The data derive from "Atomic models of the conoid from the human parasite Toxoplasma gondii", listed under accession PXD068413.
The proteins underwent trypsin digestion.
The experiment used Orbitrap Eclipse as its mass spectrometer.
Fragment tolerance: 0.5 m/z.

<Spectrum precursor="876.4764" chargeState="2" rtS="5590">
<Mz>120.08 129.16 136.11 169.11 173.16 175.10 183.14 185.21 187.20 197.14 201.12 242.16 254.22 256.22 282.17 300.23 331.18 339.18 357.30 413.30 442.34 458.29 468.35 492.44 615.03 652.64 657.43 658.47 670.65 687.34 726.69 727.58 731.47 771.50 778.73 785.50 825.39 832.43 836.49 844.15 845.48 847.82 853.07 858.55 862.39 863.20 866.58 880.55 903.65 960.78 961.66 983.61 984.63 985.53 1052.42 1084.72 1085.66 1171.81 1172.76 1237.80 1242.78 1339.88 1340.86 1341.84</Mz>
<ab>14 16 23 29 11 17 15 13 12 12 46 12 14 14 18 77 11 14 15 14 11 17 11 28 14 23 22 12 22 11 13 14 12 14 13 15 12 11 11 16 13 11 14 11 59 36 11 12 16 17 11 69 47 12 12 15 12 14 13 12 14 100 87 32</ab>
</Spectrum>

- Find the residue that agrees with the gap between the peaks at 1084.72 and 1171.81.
  A difference of 87.09 is observed; it matches serine (S), residue mass 87.03.

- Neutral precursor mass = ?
  M = (m/z − 1.00728) × 2 = 1750.938 Da.

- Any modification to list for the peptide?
  None.

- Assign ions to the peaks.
  120.08: immonium F, 173.16: a2, 175.10: y1, 183.14: b2-H2O, 201.12: b2, 282.17: b3-H2O, 300.23: b3, 413.30: b4, 458.29: y3, 492.44: y8²⁺ or b5-H2O, 670.65: y12²⁺, 771.50: y6-H2O, 866.58: b9, 983.61: y8, 984.63: y8 isotope, 1084.72: y9, 1085.66: y9 isotope, 1171.81: y10, 1172.76: y10 isotope, 1242.78: y11, 1339.88: y12, 1340.86: y12 isotope

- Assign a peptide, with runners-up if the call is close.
  EAVLPASTPPLAFPWR, probability 99%